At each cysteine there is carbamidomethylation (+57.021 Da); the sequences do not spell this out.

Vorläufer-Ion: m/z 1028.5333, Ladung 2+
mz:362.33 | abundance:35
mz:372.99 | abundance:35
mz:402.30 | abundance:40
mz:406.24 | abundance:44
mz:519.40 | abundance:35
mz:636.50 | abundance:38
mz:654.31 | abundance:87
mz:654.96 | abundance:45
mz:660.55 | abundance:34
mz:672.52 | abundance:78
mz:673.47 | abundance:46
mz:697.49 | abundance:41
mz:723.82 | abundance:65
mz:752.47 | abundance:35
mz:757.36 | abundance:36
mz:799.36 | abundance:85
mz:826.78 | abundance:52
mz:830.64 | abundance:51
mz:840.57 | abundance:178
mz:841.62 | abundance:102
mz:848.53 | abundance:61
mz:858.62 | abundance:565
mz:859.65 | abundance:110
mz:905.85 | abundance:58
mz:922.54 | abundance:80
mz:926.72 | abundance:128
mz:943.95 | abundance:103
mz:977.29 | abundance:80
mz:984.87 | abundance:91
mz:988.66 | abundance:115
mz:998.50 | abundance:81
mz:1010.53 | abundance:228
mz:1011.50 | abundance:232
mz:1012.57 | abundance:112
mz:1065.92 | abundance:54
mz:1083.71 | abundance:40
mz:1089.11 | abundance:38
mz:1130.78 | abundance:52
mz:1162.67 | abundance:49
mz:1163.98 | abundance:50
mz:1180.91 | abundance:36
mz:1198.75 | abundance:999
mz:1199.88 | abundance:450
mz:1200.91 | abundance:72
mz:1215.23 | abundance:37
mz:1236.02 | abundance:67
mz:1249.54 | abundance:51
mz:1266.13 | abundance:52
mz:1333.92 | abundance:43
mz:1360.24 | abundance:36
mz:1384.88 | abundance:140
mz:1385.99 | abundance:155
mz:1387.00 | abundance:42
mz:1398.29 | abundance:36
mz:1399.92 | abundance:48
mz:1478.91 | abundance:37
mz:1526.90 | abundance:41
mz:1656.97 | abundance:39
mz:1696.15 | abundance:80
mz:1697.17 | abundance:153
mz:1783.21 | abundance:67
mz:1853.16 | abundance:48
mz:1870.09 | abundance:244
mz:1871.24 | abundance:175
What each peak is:
660.55: y7
988.66: y11
1198.75: y13 +PL
1384.88: y14 +W
1526.90: y16 +AA
672.52: b7
858.62: b8 +W
1696.15: b17
1783.21: b18 +S
1870.09: b19 +S
1083.71: y12-H2O
1180.91: y13-H2O
840.57: b8-H2O
830.64: a8
841.62: b8-H2O+i
859.65: b8+i
1199.88: y13+i
1871.24: b19+i
Likeliest peptide: TSLVEAAWPLGSAIEAVSSPA - probable
Mods: none
Calculated mass: 2055.0524 Da
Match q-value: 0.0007
Order taken from the database: T1-E5, P9-L10, G11-I14, E15-V17, P20-A21

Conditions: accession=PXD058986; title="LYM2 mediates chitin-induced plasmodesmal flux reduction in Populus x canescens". Sample organism: Populus tremula x Populus alba. The study asks whether poplar LYM2 paralogs and PcLYM2-2 splice variants are made as proteins and bind chitin. Leaf protein extracts of soil-grown grey poplar were enriched on chitin magnetic beads, and the pull-downs were separated by SDS-PAGE, digested in-gel and analysed by LC-MS/MS; there is no control group. Sample conditions: strain: INRA 717-1B4; material: leaf; extract: chitin bead affinity pull-down, SDS-PAGE gel slice in-gel tryptic digest. Protein digestion was performed with trypsin. Analysis was carried out on LTQ Orbitrap Velos. The fragment scans are low resolution (about ±0.5 m/z).